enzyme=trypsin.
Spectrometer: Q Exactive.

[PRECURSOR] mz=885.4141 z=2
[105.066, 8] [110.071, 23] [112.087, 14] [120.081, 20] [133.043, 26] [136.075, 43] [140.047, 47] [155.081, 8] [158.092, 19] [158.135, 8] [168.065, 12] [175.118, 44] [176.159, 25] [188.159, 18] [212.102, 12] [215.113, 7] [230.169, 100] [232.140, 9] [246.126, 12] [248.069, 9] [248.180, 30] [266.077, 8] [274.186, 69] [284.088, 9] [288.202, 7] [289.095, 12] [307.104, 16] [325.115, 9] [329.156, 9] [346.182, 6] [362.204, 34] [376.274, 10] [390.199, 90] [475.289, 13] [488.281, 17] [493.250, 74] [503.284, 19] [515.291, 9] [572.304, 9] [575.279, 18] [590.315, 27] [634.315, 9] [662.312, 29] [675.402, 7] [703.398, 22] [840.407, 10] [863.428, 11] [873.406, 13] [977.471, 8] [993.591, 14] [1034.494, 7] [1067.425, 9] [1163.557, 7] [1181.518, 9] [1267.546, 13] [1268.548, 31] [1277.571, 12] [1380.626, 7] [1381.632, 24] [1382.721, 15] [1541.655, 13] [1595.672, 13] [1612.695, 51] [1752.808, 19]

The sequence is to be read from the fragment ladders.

The precursor m/z of 885.4141 at charge 2+ translates to a neutral mass of 1768.814 Da.

In the y series, reading runs from the C-terminus and begins at water plus a proton (19.018):
y1 175.118: +156.100 = R
y2 232.140: +57.022 = G
y3 346.182: +114.042 = N
y4 493.250: +147.068 = F
y? 1067.425: +574.175 = a stretch that the mass alone does not identify
y? 1267.546: +200.121 = possibly L/I + S, or T + V (order not shown)
y? 1380.626: +113.080 = L/I
Step from the final y ion to the whole peptide (MH+): 389.19 = C(+57.02) with the terminal +229.16

b ladder, read from the N-terminal end, beginning with a proton (1.007):
b1 390.199: +389.192 = C(+57.02) with the terminal +229.16
b2 503.284: +113.085 = L/I
b3 590.315: +87.031 = S
b4 703.398: +113.083 = L/I
b5 863.428: +160.030 = C(+57.02)
b6 977.471: +114.043 = N
b7 1034.494: +57.023 = G
b9 1277.571: +243.077 = possibly D + Q, or E + N (order not shown)

These steps get as far as [TMT6plex]-C[Carbamidomethyl]LSLC[Carbamidomethyl]NG[243.077]FNGR, leaving the gaps open. L is written for L/I.

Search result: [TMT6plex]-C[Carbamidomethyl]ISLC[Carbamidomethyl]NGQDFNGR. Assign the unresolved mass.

QD weighs 243.086, for the gap of 243.077.
Its calculated mass is 1768.819 Da, and the precursor gives 1768.814.

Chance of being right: 99%
Annotated peaks:
mz,ion
175.118,y1
232.140,y2
346.182,y3
493.250,y4
1067.425,y9
1267.546,y11
1380.626,y12
390.199,b1
503.284,b2
590.315,b3
703.398,b4
863.428,b5
977.471,b6
1034.494,b7
1277.571,b9
158.092,y1-NH3
215.113,y2-NH3
329.156,y3-NH3
572.304,b3-H2O
362.204,a1
475.289,a2
675.402,a4
112.087,immonium R-NH3
120.081,immonium F
133.043,immonium C(cam)
230.169,intact tag